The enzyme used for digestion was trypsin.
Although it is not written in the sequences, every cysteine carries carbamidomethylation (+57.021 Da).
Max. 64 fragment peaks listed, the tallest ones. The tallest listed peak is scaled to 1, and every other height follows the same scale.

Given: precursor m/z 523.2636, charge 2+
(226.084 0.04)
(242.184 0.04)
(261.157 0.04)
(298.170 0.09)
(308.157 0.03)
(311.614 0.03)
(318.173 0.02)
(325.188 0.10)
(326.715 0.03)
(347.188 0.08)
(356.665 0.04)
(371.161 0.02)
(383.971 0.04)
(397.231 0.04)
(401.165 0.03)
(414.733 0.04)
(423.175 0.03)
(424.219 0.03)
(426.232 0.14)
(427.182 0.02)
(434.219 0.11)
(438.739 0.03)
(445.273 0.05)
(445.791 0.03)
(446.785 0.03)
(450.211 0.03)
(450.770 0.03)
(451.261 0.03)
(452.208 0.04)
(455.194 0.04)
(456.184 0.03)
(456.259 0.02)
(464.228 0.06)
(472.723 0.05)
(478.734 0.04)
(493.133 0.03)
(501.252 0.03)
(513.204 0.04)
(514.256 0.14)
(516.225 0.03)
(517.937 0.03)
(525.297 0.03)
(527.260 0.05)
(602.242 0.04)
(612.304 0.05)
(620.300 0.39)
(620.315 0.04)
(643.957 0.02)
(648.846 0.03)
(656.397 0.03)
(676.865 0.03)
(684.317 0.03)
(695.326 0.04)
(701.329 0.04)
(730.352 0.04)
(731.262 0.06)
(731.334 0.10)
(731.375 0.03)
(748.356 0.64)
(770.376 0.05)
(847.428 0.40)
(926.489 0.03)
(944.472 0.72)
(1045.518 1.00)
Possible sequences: {"TPVQWSAEK": "99%"}
Mods: none
Molecular formula: C47H72N12O15
Calculated mass: 1044.5240 Da
Matched intensity: 71%
Backbone bonds with an ion: 7 of 8
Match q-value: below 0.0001
Order taken from the database: E8-K9
Identified fragments: 347.19: y3 | 434.22: y4 | 620.30: y5 | 748.36: y6 | 847.43: y7 | 424.22: y7²⁺ | 944.47: y8 | 298.17: b3 | 426.23: b4 | 612.30: b5 | 770.38: b7 | 730.35: y6-H2O | 731.33: y6-NH3 | 464.23: y8-NH3²⁺ | 514.26: parent-H2O²⁺ | 1045.52: parent